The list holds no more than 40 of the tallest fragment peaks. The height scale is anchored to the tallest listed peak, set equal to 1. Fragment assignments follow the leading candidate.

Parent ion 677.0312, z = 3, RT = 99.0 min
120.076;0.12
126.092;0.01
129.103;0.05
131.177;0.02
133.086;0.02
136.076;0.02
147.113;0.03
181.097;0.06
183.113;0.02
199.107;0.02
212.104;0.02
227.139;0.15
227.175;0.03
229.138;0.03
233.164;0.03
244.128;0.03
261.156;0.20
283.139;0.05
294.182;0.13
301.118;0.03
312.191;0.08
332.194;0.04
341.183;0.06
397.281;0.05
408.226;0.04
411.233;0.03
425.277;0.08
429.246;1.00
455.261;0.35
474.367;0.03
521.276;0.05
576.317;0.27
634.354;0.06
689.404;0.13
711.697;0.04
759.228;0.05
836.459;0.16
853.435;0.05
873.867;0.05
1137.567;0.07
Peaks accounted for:
147.113 → y1 +K
261.156 → y2 +N
332.194 → y3 +A
429.246 → y4 +P
576.317 → y5 +F
689.404 → y6 +L
836.459 → y7 +F
227.139 → b2 +(+42.01)-AL
341.183 → b3 +N
129.103 → y1-H2O
244.128 → y2-NH3
521.276 → b5-H2O
634.354 → b6-H2O
181.097 → internal PT-H2O
199.107 → internal PT
212.104 → internal NP
227.175 → internal LI
283.139 → internal PAN
294.182 → internal PTL-H2O
312.191 → internal PTL
408.226 → internal FLF
425.277 → internal PTLI
Matches:
* (+42.01)-ALNPTLIQGNEFLFPANK - very strong
Modifications: acetylation on the N-terminus
Chemical formula: C94H145N23O27
Mass error: +1.8 ppm
Matched intensity: 72%
Backbone bonds with an ion: 9 of 17
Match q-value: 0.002
Protein: Arabinogalactan protein (PF3D7_1368900, A0A5K1K9A4)
Location: 2-19
Species: Plasmodium falciparum
Neutral mass: 2028.072 Da
Stretches of unproven order: A1-L2, P4-E11

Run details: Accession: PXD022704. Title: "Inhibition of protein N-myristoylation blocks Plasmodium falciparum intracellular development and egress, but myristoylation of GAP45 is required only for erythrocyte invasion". Sample species: Plasmodium falciparum 3D7. Sample conditions: strain: 3D7; material: schizont-stage parasites (saponin-lysed infected erythrocytes); treatment: vehicle (DMSO); time: 11 hours labelling, 34 to 45 hours post-invasion; medium: RPMI 1640 with Albumax II; extract: YnMyr-labelled proteins, neutravidin enriched. For digestion, trypsin was used. Measured on Q Exactive.